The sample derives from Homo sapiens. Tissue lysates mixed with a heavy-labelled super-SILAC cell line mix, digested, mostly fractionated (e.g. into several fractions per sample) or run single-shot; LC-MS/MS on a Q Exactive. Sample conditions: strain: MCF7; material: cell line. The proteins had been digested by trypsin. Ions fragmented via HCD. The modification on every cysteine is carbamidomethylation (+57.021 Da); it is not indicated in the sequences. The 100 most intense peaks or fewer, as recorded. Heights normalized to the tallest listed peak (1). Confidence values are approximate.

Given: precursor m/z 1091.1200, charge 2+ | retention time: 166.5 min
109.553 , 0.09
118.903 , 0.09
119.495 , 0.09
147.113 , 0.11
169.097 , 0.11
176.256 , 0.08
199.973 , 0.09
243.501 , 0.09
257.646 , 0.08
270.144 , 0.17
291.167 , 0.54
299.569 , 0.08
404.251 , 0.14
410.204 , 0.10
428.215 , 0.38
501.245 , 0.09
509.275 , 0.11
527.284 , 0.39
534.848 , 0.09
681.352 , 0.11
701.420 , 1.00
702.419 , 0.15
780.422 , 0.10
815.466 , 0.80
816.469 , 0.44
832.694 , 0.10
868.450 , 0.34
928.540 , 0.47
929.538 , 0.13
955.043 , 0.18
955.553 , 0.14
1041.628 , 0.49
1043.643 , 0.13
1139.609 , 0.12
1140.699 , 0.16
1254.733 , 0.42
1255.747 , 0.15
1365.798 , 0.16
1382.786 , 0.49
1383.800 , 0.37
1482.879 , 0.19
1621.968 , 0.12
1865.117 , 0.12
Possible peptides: {"ASIPATSAVQNVLINPSLIGSK isolated at M+1": "90%"}
Chemical formula: C96H166N26O31 | Monoisotopic mass: 2179.2212 Da | Explained intensity: 79% | From protein: Transcription initiation factor TFIID subunit 9 (TAF9, Q16594) | Position in protein: 201-222 | Protein's organism: Homo sapiens | Neutral mass: 2180.225 Da (M+1 peak) | Residues whose order the peaks leave open: A1-I3, P4-V9, P16-L18, G20-S21
Explained peaks:
y7+	701.420
y8+	815.466
y3+	291.167
y10+	1041.628
y13+	1382.786
y9+	928.540
y8+ iso1	816.469
y12+	1254.733
internal PATSAV	527.284
internal PATSA	428.215
y13+ iso1	1383.800
y19++	955.043
internal PAT	270.144
b14+	1365.798
y11+	1140.699
y12+ iso1	1255.747
y7+ iso1	702.419
y19++ iso1	955.553
y4+	404.251
y9+ iso1	929.538
b12+	1139.609
internal PA	169.097
b8-H2O+	681.352
y1+	147.113
b9-H2O+	780.422